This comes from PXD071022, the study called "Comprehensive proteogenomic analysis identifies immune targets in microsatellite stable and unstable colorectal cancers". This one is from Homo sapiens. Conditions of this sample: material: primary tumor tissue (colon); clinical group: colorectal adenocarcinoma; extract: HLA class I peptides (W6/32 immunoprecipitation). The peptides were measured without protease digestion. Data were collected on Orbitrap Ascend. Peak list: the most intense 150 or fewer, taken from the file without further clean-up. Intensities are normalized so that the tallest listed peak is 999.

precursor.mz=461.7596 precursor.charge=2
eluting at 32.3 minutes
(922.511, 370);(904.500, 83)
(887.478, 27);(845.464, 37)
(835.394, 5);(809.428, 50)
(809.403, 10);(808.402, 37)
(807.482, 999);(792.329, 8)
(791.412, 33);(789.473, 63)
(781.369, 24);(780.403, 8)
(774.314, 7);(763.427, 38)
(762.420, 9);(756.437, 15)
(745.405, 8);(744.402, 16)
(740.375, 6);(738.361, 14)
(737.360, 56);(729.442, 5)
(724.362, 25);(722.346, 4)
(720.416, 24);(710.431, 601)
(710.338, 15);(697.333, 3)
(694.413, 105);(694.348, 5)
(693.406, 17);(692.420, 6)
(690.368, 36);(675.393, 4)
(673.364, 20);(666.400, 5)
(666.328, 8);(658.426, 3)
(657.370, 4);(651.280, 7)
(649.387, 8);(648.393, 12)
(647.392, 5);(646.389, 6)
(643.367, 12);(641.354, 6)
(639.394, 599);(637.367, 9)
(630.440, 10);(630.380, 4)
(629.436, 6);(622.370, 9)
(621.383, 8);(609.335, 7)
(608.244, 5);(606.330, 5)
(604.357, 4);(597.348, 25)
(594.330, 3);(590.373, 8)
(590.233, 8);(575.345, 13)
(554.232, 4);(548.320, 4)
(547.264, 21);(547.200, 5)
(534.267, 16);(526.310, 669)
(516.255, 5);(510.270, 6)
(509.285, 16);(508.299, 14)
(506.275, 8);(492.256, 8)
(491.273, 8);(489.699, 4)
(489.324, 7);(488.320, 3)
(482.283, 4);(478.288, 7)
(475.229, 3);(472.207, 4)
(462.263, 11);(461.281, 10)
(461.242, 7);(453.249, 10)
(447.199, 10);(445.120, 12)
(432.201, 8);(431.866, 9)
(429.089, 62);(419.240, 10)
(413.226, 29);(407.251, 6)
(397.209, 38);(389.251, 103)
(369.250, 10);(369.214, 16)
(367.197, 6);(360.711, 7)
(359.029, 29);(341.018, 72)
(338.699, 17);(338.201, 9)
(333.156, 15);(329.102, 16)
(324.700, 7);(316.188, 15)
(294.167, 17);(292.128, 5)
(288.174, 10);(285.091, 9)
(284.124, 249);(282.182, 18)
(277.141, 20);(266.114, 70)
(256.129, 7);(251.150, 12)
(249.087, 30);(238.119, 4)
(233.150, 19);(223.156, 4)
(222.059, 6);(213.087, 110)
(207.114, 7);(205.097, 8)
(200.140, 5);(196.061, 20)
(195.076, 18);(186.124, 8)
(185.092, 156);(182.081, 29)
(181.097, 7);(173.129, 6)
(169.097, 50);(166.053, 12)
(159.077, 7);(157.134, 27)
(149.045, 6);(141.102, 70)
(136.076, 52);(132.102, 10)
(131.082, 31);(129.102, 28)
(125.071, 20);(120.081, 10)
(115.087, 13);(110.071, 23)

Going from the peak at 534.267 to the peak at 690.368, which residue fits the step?
That is a gap of 156.101, so it matches arginine (R) (residue mass 156.101).

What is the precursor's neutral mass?
921.505 Da, from (m/z − 1.00728) × 2.

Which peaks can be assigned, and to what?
{"132.102": "y1", "233.150": "y2", "389.251": "y3", "526.310": "y4", "639.394": "y5", "710.431": "y6", "807.482": "y7", "213.087": "b2", "284.124": "b3", "397.209": "b4", "534.267": "b5", "690.368": "b6", "791.412": "b7", "508.299": "y4-H2O", "509.285": "y4-NH3", "621.383": "y5-H2O", "622.370": "y5-NH3", "692.420": "y6-H2O", "693.406": "y6-NH3", "789.473": "y7-H2O", "195.076": "b2-H2O", "266.114": "b3-H2O", "516.255": "b5-H2O", "185.092": "a2", "256.129": "a3", "369.214": "a4", "506.275": "a5", "763.427": "a7", "453.249": "precursor-NH3++", "922.511": "precursor", "141.102": "internal PA-CO", "169.097": "internal PA", "223.156": "internal LH-CO", "251.150": "internal LH", "282.182": "internal PAL", "294.167": "internal HR", "407.251": "internal LHR", "419.240": "internal PALH", "478.288": "internal ALHR", "575.345": "internal PALHR", "110.071": "Imm-H"}

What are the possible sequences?
#1 DPALHRTL (confidence 99%)

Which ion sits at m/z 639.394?
The peak at m/z 639.394 is y5: the last 5 residues (LHRTL), charge 1+.

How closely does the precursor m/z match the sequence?
The calculated m/z comes out at 461.7589, for an error of +1.6 ppm.